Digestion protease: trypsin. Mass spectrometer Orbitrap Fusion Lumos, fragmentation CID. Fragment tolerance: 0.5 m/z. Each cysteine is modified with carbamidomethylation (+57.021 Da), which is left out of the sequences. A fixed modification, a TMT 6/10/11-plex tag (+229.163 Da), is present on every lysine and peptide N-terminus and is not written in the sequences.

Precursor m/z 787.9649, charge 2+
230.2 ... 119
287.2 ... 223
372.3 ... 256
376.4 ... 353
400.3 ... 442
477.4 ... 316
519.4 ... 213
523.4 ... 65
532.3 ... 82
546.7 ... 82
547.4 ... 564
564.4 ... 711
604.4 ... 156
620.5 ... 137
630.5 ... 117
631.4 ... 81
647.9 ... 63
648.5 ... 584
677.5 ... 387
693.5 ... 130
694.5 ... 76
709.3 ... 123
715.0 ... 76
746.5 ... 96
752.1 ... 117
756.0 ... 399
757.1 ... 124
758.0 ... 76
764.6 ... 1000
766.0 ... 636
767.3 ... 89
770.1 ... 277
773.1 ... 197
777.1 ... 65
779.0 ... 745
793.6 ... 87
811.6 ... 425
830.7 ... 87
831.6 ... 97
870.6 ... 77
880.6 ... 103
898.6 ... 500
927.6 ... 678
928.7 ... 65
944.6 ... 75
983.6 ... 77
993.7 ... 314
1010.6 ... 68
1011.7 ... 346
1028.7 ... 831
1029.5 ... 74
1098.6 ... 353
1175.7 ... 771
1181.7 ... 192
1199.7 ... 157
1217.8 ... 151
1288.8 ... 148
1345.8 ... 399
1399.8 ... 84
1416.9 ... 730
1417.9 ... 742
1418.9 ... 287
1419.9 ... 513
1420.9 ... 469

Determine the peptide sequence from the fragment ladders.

Precursor m/z 787.9649 at 2+ works out to 1573.915 Da neutral mass.

Starting from water plus a proton (19.018), the y series reads from the C-terminus:
y1 376.4: +357.4 = K(+229.16)
y2 477.4: +101.0 = T
y3 564.4: +87.0 = S
y4 677.5: +113.1 = L/I
y5 764.6: +87.1 = S
y6 927.6: +163.0 = Y
y7 1028.7: +101.1 = T
y8 1175.7: +147.0 = F
y9 1288.8: +113.1 = L/I
Difference between MH+ and the last y ion: 286.1 = G with the terminal +229.16

Reading the b ions from the N-terminus, with a proton (1.007) as the start:
b1 287.2: +286.2 = G with the terminal +229.16
b2 400.3: +113.1 = L/I
b3 547.4: +147.1 = F
b4 648.5: +101.1 = T
b5 811.6: +163.1 = Y
b6 898.6: +87.0 = S
b7 1011.7: +113.1 = L/I
b8 1098.6: +86.9 = S
b9 1199.7: +101.1 = T
How far from the last b ion to MH+ minus water? 357.2 = K(+229.16)

The assignment is GLFTYSLSTK, and calculation gives its mass as 1573.912 Da. Telling L from I takes more than these masses.

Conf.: 99%
Ion assignments: {"b1": 287.2, "a2": 372.3, "y1": 376.4, "b2": 400.3, "y2": 477.4, "a3": 519.4, "b3": 547.4, "y3": 564.4, "a4": 620.5, "b4-18": 630.5, "b4": 648.5, "y4": 677.5, "y5-18": 746.5, "y5": 764.6, "prec-18(2+)": 779.0, "b5-18": 793.6, "b5": 811.6, "a6": 870.6, "b6-18": 880.6, "b6": 898.6, "y6": 927.6, "y6 13C": 928.7, "a7": 983.6, "b7-18": 993.7, "y7-18": 1010.6, "b7": 1011.7, "y7": 1028.7, "b8": 1098.6, "y8": 1175.7, "b9-18": 1181.7, "b9": 1199.7, "y9": 1288.8}